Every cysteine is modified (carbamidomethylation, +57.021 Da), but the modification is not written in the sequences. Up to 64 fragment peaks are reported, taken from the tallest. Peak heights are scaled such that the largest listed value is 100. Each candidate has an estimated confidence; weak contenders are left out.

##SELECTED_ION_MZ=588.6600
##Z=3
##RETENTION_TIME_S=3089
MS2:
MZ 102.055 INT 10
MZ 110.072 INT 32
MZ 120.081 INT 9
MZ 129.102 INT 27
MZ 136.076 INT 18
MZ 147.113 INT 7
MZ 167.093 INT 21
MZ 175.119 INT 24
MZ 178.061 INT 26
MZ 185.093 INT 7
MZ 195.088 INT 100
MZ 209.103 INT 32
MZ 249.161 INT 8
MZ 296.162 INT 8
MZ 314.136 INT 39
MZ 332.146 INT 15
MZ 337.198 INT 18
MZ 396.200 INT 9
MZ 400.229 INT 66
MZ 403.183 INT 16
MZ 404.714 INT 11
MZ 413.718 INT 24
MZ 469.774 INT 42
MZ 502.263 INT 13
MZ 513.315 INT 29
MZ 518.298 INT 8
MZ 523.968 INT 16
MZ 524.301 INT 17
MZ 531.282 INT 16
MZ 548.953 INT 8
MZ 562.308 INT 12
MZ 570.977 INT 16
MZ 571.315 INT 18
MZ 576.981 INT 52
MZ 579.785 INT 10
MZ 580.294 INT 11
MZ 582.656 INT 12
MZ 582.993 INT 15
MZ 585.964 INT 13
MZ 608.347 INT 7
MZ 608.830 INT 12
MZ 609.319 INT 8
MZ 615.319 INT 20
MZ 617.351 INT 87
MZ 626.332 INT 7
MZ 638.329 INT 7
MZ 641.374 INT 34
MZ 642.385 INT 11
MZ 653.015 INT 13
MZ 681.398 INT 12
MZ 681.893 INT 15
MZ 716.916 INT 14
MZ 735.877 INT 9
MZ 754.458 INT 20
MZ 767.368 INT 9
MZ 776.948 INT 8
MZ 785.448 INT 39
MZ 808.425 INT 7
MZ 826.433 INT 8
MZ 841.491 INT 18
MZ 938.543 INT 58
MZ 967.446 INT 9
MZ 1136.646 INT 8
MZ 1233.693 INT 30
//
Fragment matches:
175.119 → y1
400.229 → y4
513.315 → y5
641.374 → y6
754.458 → y7
841.491 → y8
938.543 → y9
469.774 → y9++
1136.646 → y11
1233.693 → y12
617.351 → y12++
681.398 → y13++
716.916 → y14++
785.448 → y15++
523.968 → y15+++
195.088 → b2
332.146 → b3
403.183 → b4
531.282 → b5
826.433 → b8
413.718 → b8++
562.308 → b11++
626.332 → b12++
608.347 → y12-H2O++
314.136 → b3-H2O
808.425 → b8-H2O
404.714 → b8-H2O++
167.093 → a2
582.656 → precursor-H2O+++
185.093 → internal PS
209.103 → internal HA
296.162 → internal PPT
337.198 → internal HAK
110.072 → immonium H
524.301 → y15+++ iso1
582.993 → precursor-H2O+++ iso1
Call: GHHAKPPTPSLQLPGAR
Certainty: very high
Mods: none
Error: -0.5 ppm
Precursor neutral mass: 1762.958 Da

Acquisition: Biological source: Homo sapiens. Proteolysis: trypsin. The technique used to fragment the peptides was HCD.